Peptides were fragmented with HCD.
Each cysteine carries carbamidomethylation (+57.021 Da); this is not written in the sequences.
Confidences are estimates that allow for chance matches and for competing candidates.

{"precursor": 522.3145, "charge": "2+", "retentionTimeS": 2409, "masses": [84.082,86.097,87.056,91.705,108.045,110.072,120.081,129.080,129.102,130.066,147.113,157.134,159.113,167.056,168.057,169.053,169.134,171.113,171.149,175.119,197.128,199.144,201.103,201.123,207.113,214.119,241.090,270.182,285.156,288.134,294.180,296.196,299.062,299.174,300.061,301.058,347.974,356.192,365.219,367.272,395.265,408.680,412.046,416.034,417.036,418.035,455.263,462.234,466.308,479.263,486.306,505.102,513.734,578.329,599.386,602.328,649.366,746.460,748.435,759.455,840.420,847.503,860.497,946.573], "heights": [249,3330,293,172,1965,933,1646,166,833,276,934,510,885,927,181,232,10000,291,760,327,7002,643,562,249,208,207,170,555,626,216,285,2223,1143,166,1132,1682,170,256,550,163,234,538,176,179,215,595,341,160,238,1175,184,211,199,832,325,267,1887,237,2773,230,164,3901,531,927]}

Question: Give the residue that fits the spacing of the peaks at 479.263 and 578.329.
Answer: A gap of 99.066 fits valine (V), residue mass 99.068.

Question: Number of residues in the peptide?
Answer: The peptide has 10 residues.

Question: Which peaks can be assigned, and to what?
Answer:
imm(K-17) 84.082
imm(N) 87.056
imm(F) 120.081
y1-18 129.102
y1 147.113
a2 169.134
internal VA 171.113
internal VV-28 171.149
b2 197.128
internal VV 199.144
internal VN 214.119
internal VVA 270.182
internal AVN 285.156
y2 294.180
b3 296.196
internal AVNA 356.192
y3 365.219
a4 367.272
b4 395.265
y4-17 462.234
y4 479.263
y5 578.329
y6 649.366
y7 748.435
y8 847.503
y9 946.573

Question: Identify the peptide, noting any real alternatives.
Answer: PVVVAVNAFK [0.99]

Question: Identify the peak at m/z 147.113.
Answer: m/z 147.113 corresponds to y1, i.e. the last residue (K), charge 1+.

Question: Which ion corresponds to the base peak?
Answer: The identity of the m/z 169.134 peak is a2: the first 2 residues (PV), charge 1+, minus CO.